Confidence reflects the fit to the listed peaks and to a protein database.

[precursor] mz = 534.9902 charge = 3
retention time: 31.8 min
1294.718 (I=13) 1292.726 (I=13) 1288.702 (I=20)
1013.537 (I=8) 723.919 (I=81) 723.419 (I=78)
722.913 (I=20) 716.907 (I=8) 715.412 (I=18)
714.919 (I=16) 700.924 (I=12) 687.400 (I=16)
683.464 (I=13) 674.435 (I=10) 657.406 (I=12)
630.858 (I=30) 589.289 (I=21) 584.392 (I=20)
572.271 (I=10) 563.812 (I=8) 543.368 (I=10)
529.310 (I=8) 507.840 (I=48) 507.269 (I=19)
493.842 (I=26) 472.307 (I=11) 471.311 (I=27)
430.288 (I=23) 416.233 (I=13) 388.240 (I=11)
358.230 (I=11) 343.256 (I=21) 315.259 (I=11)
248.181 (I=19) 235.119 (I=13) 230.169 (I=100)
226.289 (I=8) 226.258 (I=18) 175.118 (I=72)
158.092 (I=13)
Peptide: (tmt)-LSINK(tmt)PTSER [secure, 99%]
PTMs: a TMT 6/10/11-plex tag on the N-terminus and a TMT 6/10/11-plex tag on K5
Chemical formula: C64[13C]8H125N17[15N]2O21
Calculated mass: 1601.9507 Da
Explained intensity: 44%
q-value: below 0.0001
Matched peaks:
1294.718 (I=13) [?] 1292.726 (I=13) [?] 1288.702 (I=20) [?]
1013.537 (I=8) [?] 723.919 (I=81) [?] 723.419 (I=78) [?]
722.913 (I=20) [?] 716.907 (I=8) [?] 715.412 (I=18) [?]
714.919 (I=16) [b9 2+] 700.924 (I=12) [?] 687.400 (I=16) [?]
683.464 (I=13) [?] 674.435 (I=10) [?] 657.406 (I=12) [b4]
630.858 (I=30) [y9 2+] 589.289 (I=21) [y5] 584.392 (I=20) [?]
572.271 (I=10) [y5-NH3] 563.812 (I=8) [?] 543.368 (I=10) [b3]
529.310 (I=8) [p-NH3 3+] 507.840 (I=48) [b5 2+] 507.269 (I=19) [?]
493.842 (I=26) [?] 472.307 (I=11) [?] 471.311 (I=27) [?]
430.288 (I=23) [b2] 416.233 (I=13) [?] 388.240 (I=11) [?]
358.230 (I=11) [?] 343.256 (I=21) [b1] 315.259 (I=11) [a1]
248.181 (I=19) [?] 235.119 (I=13) [?] 230.169 (I=100) [whole tag]
226.289 (I=8) [?] 226.258 (I=18) [?] 175.118 (I=72) [y1]
158.092 (I=13) [y1-NH3]

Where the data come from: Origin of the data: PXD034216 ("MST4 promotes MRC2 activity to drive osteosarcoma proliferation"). Source species: Homo sapiens. Proteolysis: trypsin. MS instrument: Orbitrap Fusion | fragmentation: HCD.